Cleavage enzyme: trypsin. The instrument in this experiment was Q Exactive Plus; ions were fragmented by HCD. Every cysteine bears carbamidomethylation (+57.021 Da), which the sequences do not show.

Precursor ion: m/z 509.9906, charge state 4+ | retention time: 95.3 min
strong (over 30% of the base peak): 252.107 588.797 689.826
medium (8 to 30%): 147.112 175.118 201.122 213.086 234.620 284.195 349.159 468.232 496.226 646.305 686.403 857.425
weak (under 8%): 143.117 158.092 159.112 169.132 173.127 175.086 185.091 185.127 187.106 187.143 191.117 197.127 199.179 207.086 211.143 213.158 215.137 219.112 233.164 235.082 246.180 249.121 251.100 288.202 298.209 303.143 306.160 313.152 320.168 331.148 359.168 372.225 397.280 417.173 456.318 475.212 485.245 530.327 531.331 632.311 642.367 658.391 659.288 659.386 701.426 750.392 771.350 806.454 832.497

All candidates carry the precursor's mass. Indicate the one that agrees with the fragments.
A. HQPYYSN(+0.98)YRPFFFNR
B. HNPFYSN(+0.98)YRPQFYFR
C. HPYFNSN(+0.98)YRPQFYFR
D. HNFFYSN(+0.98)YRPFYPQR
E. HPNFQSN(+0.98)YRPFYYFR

B
Matches (b and y ions) = 1 for A, 13 for B, 8 for C, 2 for D and 6 for E.

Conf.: 0.99
Ion assignments:
- y1-NH3, 158.092
- b3 2+, 175.086
- y1, 175.118
- b2-NH3, 235.082
- YS internal, 251.100
- b2, 252.107
- YR internal, 320.168
- b3-H2O, 331.148
- b3, 349.159
- NPF internal, 359.168
- a4, 468.232
- y3, 485.245
- b4, 496.226
- y8 2+, 588.797
- y4, 632.311
- y9 2+, 646.305
- b5, 659.288
- y10 2+, 689.826
- y11 2+, 771.350
- y6, 857.425